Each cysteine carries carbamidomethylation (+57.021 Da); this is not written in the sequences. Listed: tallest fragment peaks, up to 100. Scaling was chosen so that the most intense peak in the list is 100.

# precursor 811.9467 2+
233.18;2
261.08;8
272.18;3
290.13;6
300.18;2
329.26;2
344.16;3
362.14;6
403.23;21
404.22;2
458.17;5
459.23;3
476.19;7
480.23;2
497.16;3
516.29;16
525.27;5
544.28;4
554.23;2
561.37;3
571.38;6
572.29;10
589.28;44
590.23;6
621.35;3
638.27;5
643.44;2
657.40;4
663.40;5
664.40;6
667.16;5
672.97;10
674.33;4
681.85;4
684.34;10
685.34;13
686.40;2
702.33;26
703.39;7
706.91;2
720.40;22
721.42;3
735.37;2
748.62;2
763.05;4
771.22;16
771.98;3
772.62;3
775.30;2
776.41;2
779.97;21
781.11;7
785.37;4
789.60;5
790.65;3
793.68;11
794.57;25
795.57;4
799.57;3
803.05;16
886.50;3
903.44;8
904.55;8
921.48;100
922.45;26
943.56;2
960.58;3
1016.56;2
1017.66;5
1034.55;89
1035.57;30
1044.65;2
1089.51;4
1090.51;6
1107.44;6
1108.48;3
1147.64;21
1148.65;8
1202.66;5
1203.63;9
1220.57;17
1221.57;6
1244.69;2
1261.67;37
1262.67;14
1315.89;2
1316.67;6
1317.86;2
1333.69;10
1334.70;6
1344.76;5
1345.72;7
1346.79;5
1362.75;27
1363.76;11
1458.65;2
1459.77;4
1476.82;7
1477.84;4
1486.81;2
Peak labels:
mz,ion
233.18,a2
261.08,b2
272.18,y2-18
290.13,y2
344.16,b3-18
362.14,b3
403.23,y3
404.22,y3 isotope
458.17,b4-18
476.19,b4
516.29,y4
561.37,a5
571.38,b5-18
572.29,b5-17
589.28,b5
590.23,b5 isotope
663.40,y5
672.97,y12-18^2
674.33,a6
681.85,y12^2
684.34,b6-18
685.34,b6-17
686.40,b6-17 isotope
702.33,b6
720.40,y6
721.42,y6 isotope
803.05,p-18^2
886.50,b8-17
903.44,b8
921.48,y8
922.45,y8 isotope
960.58,b9
1016.56,y9-18
1034.55,y9
1035.57,y9 isotope
1089.51,b10-18
1090.51,b10-17
1107.44,b10
1108.48,b10 isotope
1147.64,y10
1148.65,y10 isotope
1202.66,b11-18
1203.63,b11-17
1220.57,b11
1221.57,b11 isotope
1244.69,y11-17
1261.67,y11
1262.67,y11 isotope
1316.67,b12-17
1317.86,b12-17 isotope
1333.69,b12
1334.70,b12 isotope
1344.76,y12-18
1345.72,y12-17
1346.79,y12-17 isotope
1362.75,y12
1363.76,y12 isotope
1459.77,b13-17
1476.82,b13
1477.84,b13 isotope
Possible identities:
* M[Oxidation]LTNLINSGFILE[Methyl]K, probability 0.90
Chemical formula: C73H123N17O22S
Error: +2.4 ppm
Share of listed intensity explained: 79%
Bonds covered: 11 of 13
Organism: Mycobacterium tuberculosis

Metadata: Sample from Mycobacterium tuberculosis variant bovis BCG. The proteomes of membrane vesicles (extracellular vesicles) from Mycobacterium bovis BCG were compared between two culture conditions: static culture in Sauton's medium, used for vaccine production, and planktonic culture in Mueller-Hinton II broth. Two samples came from each condition. The proteins had been digested by trypsin. Source instrument: LTQ Orbitrap Velos Pro. Fragment tolerance: 0.5 m/z.